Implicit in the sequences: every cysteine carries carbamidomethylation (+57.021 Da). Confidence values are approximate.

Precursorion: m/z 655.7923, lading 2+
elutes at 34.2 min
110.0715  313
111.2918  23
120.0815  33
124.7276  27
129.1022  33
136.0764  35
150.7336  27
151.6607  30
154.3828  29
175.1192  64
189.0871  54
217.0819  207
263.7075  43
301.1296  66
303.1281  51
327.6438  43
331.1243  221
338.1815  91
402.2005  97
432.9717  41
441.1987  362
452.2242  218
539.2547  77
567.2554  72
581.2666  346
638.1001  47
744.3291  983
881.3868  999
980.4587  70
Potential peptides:
#1 [Carbamyl]-RETHYENYR: 90%
Modified residues: carbamylation on the N-terminus | Bond coverage: 6 of 8 | From protein: Septin-4 (SEPTIN4, O43236) | Location: 400-408 | Precursor neutral mass: 1309.570 Da | Order taken from the database: R1-T3
Peak identities:
110.0715: imm H
136.0764: imm Y
175.1192: y_1
301.1296: internal HY
338.1815: y_2
441.1987: y_6^2
452.2242: y_3
581.2666: y_4
744.3291: y_5
881.3868: y_6

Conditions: Taxon: Homo sapiens. Fragment ions were generated by HCD.